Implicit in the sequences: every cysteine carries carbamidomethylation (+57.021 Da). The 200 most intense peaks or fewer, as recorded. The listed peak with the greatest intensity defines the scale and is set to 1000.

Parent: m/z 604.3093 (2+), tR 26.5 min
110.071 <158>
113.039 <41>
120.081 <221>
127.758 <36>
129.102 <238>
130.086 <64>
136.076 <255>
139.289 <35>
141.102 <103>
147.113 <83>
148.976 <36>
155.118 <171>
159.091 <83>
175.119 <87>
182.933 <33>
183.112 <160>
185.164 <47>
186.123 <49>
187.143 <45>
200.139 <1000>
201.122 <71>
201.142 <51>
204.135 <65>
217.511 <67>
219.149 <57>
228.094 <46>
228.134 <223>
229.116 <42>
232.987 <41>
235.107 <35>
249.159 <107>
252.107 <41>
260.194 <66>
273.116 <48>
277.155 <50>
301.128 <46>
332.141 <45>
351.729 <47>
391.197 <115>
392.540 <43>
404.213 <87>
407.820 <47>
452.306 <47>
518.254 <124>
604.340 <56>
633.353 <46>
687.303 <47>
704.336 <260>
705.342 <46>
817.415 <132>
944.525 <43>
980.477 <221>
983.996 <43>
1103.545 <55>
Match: NIYIWNAEGK
How sure: very high, 99%
Modified residues: none | Molecular formula: C56H82N14O16 | Precursor mass error: +0.6 ppm | Backbone bonds with an ion: 7 of 9 | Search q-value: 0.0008 | Protein: Uncharacterized protein (H312_01885, A0A059F0T1) | Species: Anncaliia algerae | Precursor neutral mass: 1206.604 Da
Fragment assignments: y1+ (147.11) | y2+ (204.14) | y4+ (404.21) | y5+ (518.25) | y6+ (704.34) | y7+ (817.42) | y8+ (980.48) | b2+ (228.13) | b3+ (391.20) | y1-H2O+ (129.10) | y1-NH3+ (130.09) | y2-H2O+ (186.12) | y6-NH3+ (687.30) | a2+ (200.14) | internal IY-CO (249.16) | internal IY (277.16) | internal WN (301.13) | imm Y (136.08) | imm W (159.09) | a2+ iso1 (201.14) | y6+ iso1 (705.34)

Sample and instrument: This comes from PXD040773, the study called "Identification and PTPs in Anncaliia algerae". The material is from Anncaliia algerae. Experimental condition: material: purified polar tubes from germinated spores; extract: total extract: 2.5% SDS with 100 mM DTT. The digesting enzyme was trypsin. Instrument used: Q Exactive HF. Fragmentation used: HCD.